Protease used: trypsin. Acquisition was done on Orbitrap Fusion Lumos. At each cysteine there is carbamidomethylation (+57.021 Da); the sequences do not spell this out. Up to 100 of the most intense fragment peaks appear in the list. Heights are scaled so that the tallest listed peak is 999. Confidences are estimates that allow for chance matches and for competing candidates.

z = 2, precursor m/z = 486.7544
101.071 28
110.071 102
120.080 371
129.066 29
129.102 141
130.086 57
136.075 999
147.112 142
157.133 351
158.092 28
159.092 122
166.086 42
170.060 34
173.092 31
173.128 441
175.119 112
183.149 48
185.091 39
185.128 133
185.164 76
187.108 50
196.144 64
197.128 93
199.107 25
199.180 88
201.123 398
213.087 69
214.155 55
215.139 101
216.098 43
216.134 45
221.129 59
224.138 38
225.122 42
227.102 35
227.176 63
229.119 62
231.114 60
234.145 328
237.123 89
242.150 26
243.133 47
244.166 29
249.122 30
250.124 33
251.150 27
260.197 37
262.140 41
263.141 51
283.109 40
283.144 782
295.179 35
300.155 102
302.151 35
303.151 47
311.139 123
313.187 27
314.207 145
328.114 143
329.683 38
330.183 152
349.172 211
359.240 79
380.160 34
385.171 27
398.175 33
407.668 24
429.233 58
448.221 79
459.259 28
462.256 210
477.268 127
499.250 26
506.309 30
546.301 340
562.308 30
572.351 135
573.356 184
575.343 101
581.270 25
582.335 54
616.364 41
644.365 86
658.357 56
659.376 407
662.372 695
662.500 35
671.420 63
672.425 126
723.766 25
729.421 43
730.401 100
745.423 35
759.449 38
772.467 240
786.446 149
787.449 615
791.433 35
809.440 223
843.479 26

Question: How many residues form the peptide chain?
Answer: 8 residues long.

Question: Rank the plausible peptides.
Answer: YFSIIDSK, very high

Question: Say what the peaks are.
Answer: {"147.112": "y1", "234.145": "y2", "349.172": "y3", "462.256": "y4", "575.343": "y5", "662.372": "y6", "809.440": "y7", "311.139": "b2", "398.175": "b3", "129.102": "y1-H2O", "130.086": "y1-NH3", "216.134": "y2-H2O", "644.365": "y6-H2O", "791.433": "y7-H2O", "380.160": "b3-H2O", "283.144": "a2", "314.207": "int(SII)", "429.233": "int(SIID)", "120.080": "Imm-F", "136.075": "Imm-Y"}
Likely also present: ALDVNVALR (2+), giving y1 175.119, b2 185.128, b3 300.155, y3 359.240, y5 572.351, y6 671.420, y7 786.446